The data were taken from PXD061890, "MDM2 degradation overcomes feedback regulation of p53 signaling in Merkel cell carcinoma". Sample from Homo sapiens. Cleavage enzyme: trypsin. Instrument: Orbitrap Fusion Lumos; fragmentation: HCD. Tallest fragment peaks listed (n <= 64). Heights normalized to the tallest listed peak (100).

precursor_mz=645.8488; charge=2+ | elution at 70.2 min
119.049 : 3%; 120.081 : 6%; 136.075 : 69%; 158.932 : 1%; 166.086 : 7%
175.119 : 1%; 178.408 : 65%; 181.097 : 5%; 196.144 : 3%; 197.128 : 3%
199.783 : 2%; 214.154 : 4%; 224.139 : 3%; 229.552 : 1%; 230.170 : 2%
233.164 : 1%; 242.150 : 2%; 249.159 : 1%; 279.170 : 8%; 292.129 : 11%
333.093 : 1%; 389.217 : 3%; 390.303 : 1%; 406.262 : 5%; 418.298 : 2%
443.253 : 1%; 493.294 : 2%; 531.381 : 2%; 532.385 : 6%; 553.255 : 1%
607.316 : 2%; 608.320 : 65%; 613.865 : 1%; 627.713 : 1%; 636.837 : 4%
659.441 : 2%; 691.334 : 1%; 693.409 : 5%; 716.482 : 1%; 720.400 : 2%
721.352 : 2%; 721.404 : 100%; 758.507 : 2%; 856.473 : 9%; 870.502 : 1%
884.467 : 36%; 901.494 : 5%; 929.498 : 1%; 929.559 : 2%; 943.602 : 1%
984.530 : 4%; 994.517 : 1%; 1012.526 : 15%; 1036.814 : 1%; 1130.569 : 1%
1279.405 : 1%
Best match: [+304.2071]-TSDLYQLF
Confidence: 99%
Competing matches: n/a
Modified residues: a TMTpro tag on the N-terminus
Elemental formula: C54[13C]7H92N10[15N]2O18
Explained intensity: 73%
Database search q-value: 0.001
Protein: Poly(A)-specific ribonuclease PARN (PARN, O95453)
Protein positions: 458-465
Taxon: Homo sapiens
Observed mass: 1289.683 Da
Specificity: one end was not made by the enzyme
Order not shown by the fragments: none
Annotation:
166.086 y(1)+
279.170 y(2)+
406.262 b(1)+
493.294 b(2)+
608.320 b(3)+
721.404 b(4)+
884.467 b(5)+
1012.526 b(6)+
389.217 y(3)-H2O+
994.517 b(6)-H2O+
693.409 a(4)+
856.473 a(5)+
984.530 a(6)+
636.837 precursor-H2O++
214.154 internal-QL-CO
242.150 internal-QL
292.129 internal-YQ
120.081 immonium F
136.075 immonium Y